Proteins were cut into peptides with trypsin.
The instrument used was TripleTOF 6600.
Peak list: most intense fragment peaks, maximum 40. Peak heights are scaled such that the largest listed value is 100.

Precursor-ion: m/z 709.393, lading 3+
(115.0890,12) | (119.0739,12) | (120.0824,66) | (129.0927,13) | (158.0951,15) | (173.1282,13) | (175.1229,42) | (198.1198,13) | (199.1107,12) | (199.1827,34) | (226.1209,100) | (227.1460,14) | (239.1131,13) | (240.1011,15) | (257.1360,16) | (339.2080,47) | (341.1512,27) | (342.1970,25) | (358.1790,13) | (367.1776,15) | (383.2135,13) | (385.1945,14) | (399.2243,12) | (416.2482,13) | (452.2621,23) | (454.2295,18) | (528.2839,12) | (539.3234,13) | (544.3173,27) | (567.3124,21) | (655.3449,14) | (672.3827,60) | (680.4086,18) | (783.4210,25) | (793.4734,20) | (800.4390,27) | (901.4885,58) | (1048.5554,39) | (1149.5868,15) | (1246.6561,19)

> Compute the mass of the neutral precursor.
2125.157 Da. Working: subtract the proton mass 1.00728 from the m/z, then multiply by 3.

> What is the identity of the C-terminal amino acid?
Arginine [R].

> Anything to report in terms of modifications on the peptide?
No modification to report.

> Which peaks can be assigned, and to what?
120.0824  F immonium
158.0951  y1-NH3+
199.1827  a2+
226.1209  int PQ
342.1970  b3+
399.2243  int LSPT
454.2295  int LDPQ
539.3234  a5+
544.3173  y4+
567.3124  b5+
655.3449  y5-NH3+
672.3827  y5+
680.4086  b6+
783.4210  y6-NH3+
793.4734  b7+
800.4390  y6+
901.4885  y7+
1048.5554  y8+
1149.5868  y9+
1246.6561  y10+

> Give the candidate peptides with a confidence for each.
- LLDPQILSPTFTQQQQLR - 99%

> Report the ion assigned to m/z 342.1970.
For m/z 342.1970, the assignment is b3+: the first 3 residues (LLD), charge 1+.

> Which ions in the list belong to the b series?
b3, b5, b6 and b7.

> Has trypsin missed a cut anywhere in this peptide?
None.